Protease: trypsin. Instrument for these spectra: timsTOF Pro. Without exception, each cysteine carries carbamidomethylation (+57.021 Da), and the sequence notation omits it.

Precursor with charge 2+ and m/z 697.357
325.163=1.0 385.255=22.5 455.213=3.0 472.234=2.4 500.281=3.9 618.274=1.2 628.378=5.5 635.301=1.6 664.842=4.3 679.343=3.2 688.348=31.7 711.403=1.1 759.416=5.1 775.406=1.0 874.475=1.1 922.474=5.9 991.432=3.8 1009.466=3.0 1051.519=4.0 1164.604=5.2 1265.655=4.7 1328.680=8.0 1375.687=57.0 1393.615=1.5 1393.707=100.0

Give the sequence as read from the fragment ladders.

A precursor at m/z 697.357 with charge 2+ means a neutral mass of 1392.699 Da.

Here is the y series, read from the C-terminus and starting from water plus a proton (19.018):
y? 385.255: +366.237 = an unassigned stretch
y? 500.281: +115.026 = D
y? 628.378: +128.097 = K
y? 759.416: +131.038 = M
y? 922.474: +163.058 = Y
y? 1051.519: +129.045 = E
y? 1164.604: +113.085 = L/I
y? 1265.655: +101.051 = T
MH+ minus the last y ion: 128.05 = Q

Starting from a proton (1.007), the b series reads from the N-terminus:
b? 472.234: +471.227 = an unassigned stretch
b? 635.301: +163.067 = Y
b? 1009.466: +374.165 = an unassigned stretch
Final b -> MH+ less water: 366.23 = an unassigned stretch

The steps fix QTLEYMKD[366.237], where a mass stands for residues that they leave open. Mass does not tell L from I, so L stands for either.

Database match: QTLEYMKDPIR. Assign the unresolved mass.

366.237 Da is PIR, whose residues add up to 366.238.
Its calculated mass is 1392.707 Da, and the precursor gives 1392.699.

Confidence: high
Peak labels: {"y3": 385.255, "y4": 500.281, "y5": 628.378, "y6": 759.416, "y7": 922.474, "y8": 1051.519, "y9": 1164.604, "y10": 1265.655, "b4": 472.234, "b5": 635.301, "b8": 1009.466, "b4-NH3": 455.213, "b5-NH3": 618.274, "prec-H2O^2+": 688.348, "prec": 1393.707}